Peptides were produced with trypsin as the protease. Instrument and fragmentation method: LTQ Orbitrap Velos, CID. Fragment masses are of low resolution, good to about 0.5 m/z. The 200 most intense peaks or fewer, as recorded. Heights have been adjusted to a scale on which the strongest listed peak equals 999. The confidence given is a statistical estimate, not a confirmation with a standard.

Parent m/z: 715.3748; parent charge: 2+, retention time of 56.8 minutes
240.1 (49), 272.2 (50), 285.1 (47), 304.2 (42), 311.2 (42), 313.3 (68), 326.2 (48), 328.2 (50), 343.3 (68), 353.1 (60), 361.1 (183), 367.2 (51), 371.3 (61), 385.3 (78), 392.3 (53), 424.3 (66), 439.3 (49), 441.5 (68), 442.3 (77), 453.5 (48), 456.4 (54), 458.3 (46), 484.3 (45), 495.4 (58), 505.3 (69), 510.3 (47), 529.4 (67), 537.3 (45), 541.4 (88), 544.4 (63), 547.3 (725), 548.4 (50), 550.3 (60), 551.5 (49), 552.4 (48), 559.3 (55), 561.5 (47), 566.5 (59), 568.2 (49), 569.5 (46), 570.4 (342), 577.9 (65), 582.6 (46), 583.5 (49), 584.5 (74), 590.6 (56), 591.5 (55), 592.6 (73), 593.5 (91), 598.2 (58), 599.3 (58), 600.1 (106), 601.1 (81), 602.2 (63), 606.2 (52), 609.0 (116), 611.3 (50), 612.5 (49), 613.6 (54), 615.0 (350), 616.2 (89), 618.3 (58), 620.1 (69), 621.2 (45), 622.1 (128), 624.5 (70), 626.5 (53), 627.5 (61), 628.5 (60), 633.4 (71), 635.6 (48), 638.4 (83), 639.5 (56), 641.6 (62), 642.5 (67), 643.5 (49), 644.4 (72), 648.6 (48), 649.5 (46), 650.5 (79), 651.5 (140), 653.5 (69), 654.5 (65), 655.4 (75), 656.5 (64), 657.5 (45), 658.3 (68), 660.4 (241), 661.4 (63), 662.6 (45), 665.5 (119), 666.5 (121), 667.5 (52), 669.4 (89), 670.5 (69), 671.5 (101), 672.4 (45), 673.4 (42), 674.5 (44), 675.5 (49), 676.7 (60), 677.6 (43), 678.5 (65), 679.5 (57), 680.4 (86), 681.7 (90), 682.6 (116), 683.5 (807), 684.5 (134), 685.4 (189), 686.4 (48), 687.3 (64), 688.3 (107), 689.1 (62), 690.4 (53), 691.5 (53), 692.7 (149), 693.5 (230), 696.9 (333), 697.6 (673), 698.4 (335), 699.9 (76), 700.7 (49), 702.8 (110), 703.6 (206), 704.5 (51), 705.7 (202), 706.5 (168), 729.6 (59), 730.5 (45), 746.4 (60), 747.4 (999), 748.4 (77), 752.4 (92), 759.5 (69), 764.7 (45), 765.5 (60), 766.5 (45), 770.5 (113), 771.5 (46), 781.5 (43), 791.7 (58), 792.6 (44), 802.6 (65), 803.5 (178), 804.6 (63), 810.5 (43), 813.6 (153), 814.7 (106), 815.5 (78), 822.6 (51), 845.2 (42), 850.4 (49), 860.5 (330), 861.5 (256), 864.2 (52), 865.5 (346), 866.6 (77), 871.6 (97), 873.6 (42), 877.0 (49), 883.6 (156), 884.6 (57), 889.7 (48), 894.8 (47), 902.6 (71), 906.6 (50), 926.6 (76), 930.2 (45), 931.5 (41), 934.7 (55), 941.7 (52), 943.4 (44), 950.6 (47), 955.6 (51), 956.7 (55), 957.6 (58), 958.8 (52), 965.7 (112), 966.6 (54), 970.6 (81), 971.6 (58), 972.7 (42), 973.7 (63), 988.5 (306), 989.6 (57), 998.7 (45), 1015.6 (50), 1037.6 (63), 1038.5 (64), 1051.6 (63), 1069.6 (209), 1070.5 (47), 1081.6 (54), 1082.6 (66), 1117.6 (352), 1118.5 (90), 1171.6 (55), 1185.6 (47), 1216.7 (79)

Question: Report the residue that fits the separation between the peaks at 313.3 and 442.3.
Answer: The gap equals 129.0 and corresponds to glutamate (E), which has a residue mass of 129.0.

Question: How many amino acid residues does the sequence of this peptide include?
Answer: 13 amino acid residues.

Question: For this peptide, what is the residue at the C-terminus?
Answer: It is arginine (R).

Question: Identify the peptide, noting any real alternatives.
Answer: AAAVEQISIWGER [99%]

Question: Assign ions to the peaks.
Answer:
304.2 y2
313.3 b4
361.1 y3
424.3 b5-18
442.3 b5
547.3 y4
548.4 y4 13C
570.4 b6
609.0 y10^2+
660.4 y5
661.4 y5 13C
683.5 b7
684.5 b7 13C
747.4 y6
748.4 y6 13C
752.4 b8-18
770.5 b8
771.5 b8 13C
860.5 y7
865.5 b9-18
883.6 b9
884.6 b9 13C
970.6 y8-18
988.5 y8
989.6 y8 13C
1051.6 b10-18
1069.6 b10
1070.5 b10 13C
1117.6 y9
1118.5 y9 13C
1216.7 y10

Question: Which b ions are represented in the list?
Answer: b4, b5, b6, b7, b8, b9 and b10.

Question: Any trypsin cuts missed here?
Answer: No missed cleavages.

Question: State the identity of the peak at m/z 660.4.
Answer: The ion observed at m/z 660.4 is y5. It represents the last 5 residues (IWGER), charge 1+.

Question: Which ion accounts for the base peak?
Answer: The peak at m/z 747.4 belongs to y6, i.e. the last 6 residues (SIWGER), charge 1+.